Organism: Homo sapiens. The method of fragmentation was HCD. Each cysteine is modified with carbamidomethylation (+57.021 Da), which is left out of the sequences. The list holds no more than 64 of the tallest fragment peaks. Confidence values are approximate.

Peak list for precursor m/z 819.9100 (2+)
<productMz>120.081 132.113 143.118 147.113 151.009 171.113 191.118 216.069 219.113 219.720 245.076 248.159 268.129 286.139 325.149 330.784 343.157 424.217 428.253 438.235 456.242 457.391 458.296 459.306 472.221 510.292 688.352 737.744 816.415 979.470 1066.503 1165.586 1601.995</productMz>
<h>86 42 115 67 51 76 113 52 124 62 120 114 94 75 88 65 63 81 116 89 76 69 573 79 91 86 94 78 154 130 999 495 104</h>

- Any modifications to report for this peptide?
  Negative.

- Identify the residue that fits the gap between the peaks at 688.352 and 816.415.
  They sit 128.063 apart, and that matches glutamine (Q) (residue mass 128.059).

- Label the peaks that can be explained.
  y1 = 147.113, y2 = 248.159, y4 = 458.296, y6 = 688.352, y7 = 816.415, y8 = 979.470, y10 = 1165.586, b9 = 1066.503

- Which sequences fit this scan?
  LSCLVSYQDDPLTK, probability 0.90

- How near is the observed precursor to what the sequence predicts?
  The calculated m/z is 819.9058, so the error is +5.1 ppm.